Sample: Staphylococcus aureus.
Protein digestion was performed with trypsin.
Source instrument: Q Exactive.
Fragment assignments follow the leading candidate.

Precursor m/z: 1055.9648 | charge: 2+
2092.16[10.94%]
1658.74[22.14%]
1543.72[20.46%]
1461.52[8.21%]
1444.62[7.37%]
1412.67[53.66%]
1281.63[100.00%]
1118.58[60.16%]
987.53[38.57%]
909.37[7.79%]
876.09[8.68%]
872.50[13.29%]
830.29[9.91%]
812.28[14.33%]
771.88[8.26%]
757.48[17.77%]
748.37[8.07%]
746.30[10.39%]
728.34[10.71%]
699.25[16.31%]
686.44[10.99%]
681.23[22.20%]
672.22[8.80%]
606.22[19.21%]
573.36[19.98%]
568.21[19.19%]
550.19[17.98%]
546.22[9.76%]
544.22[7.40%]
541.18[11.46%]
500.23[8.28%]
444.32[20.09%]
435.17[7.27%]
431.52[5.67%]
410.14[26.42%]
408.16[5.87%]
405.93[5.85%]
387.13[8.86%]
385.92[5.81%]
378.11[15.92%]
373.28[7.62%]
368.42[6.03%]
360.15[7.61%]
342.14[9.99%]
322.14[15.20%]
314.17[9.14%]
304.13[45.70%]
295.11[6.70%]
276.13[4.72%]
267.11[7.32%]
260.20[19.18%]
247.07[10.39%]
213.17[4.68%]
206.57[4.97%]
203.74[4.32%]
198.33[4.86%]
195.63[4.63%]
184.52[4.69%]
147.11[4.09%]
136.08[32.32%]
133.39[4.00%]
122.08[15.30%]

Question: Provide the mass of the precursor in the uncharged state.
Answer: 2109.915 Da; that is (m/z − 1.00728) times 2.

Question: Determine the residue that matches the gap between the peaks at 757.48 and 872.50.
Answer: Spacing 115.02 -> aspartate (D), residue mass 115.03.

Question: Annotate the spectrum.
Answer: 147.11 is y1 +K | 260.20 is y2 +I | 373.28 is y3 +I | 444.32 is y4 +A | 573.36 is y5 +E | 686.44 is y6 +I | 757.48 is y7 +A | 872.50 is y8 +D | 987.53 is y9 +D | 1118.58 is y10 +M | 1281.63 is y11 +Y | 1412.67 is y12 +M | 1543.72 is y13 +M | 1658.74 is y14 +D | 322.14 is b3 +GTY | 568.21 is b5 +MD | 699.25 is b6 +M | 830.29 is b7 +M | 304.13 is b3-18 | 435.17 is b4-18 | 550.19 is b5-18 | 681.23 is b6-18 | 812.28 is b7-18 | 247.07 is internal-MD | 267.11 is internal-YM-28 | 295.11 is internal-YM | 314.17 is internal-AIE | 378.11 is internal-MDM | 410.14 is internal-YMD | 541.18 is internal-YMDM | 136.08 is imm. Y

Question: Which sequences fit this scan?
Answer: GTYMDMMYMDDAIEAIIK
How sure: high
Other possibilities: -

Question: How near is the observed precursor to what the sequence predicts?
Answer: Error in ppm: +0.9 (calculated m/z 1055.9638).

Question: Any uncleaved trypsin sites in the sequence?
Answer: None were missed.